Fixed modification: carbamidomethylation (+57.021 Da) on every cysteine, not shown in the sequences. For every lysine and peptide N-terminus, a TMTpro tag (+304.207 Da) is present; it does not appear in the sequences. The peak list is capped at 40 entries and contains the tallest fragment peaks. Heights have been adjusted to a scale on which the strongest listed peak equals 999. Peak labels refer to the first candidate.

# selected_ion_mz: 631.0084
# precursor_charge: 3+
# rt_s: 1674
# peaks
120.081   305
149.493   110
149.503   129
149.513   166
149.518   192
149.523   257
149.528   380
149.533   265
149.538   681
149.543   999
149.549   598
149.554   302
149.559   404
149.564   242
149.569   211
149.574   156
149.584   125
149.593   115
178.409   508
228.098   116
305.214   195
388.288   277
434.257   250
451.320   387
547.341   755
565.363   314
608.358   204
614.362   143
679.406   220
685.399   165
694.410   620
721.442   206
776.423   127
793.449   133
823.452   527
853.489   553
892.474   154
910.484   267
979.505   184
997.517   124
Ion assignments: 120.081 -> immonium F | 305.214 -> whole tag | 434.257 -> b1 | 451.320 -> y1 | 547.341 -> b2 | 565.363 -> y2 | 679.406 -> y3 | 694.410 -> b3 | 776.423 -> y4-17 | 793.449 -> y4 | 823.452 -> b4 | 892.474 -> b5-18 | 910.484 -> b5 | 979.505 -> b6-18 | 997.517 -> b6
Peptide call: ELFESSTNNNK [confident]
Modified residues: only the fixed ones
Molecular formula: C69[13C]14H133N17[15N]4O28
Theoretical neutral mass: 1889.9980 Da
Mass error: +2.8 ppm
Intensity explained: 38%
Observed mass: 1890.003 Da
Order taken from the database: none

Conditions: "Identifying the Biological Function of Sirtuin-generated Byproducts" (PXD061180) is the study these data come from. Organism: Homo sapiens. The sample: strain: HCT116; material: cell lysate; extract: soluble fraction after 48-58 °C heat gradient; multiplexed treatments: water control, O-acetyl-ADP-ribose, ADP-ribose, nicotinamide, NAD, AMP (1 mM each). The digest was prepared with trypsin. Data were collected with HCD fragmentation on Orbitrap Fusion Lumos.